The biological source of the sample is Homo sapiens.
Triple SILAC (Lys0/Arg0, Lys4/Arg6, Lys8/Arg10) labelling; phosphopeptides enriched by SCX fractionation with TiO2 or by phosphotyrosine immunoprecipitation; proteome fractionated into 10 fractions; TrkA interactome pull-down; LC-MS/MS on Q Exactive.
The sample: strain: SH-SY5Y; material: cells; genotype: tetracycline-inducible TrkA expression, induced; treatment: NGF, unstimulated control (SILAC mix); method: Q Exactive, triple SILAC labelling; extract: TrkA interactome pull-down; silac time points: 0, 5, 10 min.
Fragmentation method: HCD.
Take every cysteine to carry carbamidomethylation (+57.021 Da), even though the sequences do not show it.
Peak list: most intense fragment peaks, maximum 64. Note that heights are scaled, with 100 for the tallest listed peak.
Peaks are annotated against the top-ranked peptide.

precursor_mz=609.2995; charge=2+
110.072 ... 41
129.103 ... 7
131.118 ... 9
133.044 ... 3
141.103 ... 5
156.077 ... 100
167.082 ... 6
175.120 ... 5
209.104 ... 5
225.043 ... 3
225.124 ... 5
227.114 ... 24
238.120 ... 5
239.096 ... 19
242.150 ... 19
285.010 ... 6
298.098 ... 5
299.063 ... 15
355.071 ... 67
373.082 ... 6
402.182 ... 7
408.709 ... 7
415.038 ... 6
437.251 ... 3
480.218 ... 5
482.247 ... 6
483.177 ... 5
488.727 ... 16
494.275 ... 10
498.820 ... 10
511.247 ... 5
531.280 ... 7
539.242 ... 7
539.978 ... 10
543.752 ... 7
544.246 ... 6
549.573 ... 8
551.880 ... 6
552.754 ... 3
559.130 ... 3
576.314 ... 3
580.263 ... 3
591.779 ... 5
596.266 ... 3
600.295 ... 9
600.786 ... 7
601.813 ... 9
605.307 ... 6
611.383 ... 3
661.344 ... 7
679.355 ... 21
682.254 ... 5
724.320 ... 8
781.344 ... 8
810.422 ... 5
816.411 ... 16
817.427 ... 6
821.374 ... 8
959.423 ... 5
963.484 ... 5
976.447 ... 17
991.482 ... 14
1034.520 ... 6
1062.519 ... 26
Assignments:
y_1+	156.077
y_2+	227.114
y_4+	437.251
y_5+	494.275
y_7+	679.355
y_8+	816.411
y_8++	408.709
y_9+	976.447
y_9++	488.727
y_10++	552.754
b_2+	242.150
b_3+	402.182
b_4+	539.242
b_5+	596.266
b_6+	724.320
b_7+	781.344
b_9+	991.482
b_10+	1062.519
y_2-H2O+	209.104
y_6-NH3+	605.307
y_9-NH3+	959.423
y_9-NH3++	480.218
y_10-NH3++	544.246
b_2-NH3+	225.124
a_4+	511.247
a_9+	963.484
a_10+	1034.520
precursor-H2O++	600.295
precursor-NH3++	600.786
internal-CH	298.098
internal-QCHG	483.177
imm H	110.072
imm C(cam)	133.044
What it could be:
1) LQCHGQGPLAH (99%)
Modifications: only the fixed ones; Chemical formula: C51H80N18O15S; Calculated mass: 1216.5771 Da; Precursor mass error: +6.0 ppm; Share of listed intensity explained: 61%; Protein match: High affinity nerve growth factor receptor (NTRK1, P04629); Protein's organism: Homo sapiens; Stretches of unproven order: P8-L9